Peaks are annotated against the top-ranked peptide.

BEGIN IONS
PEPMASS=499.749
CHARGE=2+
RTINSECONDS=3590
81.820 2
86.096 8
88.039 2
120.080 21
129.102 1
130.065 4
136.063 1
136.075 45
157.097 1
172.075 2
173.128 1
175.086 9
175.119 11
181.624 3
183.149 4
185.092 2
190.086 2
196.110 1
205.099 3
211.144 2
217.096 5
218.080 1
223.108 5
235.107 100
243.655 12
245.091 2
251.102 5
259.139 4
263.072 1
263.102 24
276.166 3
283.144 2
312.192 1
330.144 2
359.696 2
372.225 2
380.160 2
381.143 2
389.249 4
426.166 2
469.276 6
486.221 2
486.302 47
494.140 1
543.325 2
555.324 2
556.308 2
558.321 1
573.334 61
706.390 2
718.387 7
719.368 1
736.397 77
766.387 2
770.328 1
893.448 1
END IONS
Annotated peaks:
- imm. L/I, 86.10
- a1, 88.04
- imm. F, 120.08
- imm. Y, 136.08
- SP-CO internal, 157.10
- y1, 175.12
- PI-CO internal, 183.15
- SP internal, 185.09
- PI internal, 211.14
- YS-CO internal, 223.11
- a2, 235.11
- y4 2+, 243.66
- b2-H2O, 245.09
- YS internal, 251.10
- y2-NH3, 259.14
- b2, 263.10
- y2, 276.17
- PIT internal, 312.19
- y6-H2O 2+, 359.70
- y3-NH3, 372.23
- y3, 389.25
- b3, 426.17
- y4-NH3, 469.28
- y4, 486.30
- y5-H2O, 555.32
- y5-NH3, 556.31
- y5, 573.33
- y6-H2O, 718.39
- y6-NH3, 719.37
- y6, 736.40
Peptide: DFYSPITR
P(correct): 99%
Modifications: none; Molecular formula: C46H67N11O14; Theoretical neutral mass: 997.4869 Da; Matched intensity: 89%; Neutral mass: 997.483 Da; Cleavage: one end was not made by the enzyme

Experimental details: The sample was obtained from Arabidopsis thaliana. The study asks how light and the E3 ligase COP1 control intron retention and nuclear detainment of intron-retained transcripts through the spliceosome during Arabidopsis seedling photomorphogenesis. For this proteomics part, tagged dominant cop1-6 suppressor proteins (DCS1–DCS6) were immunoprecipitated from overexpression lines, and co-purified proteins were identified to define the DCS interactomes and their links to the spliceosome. Recorded for this sample: genotype: DCS2 overexpression (YFP tag); treatment: immunoprecipitation bait DCS2 (YFP tag). Enzyme used for proteolysis: trypsin. Mass spectrometer: Orbitrap Fusion. Fragmentation method: HCD.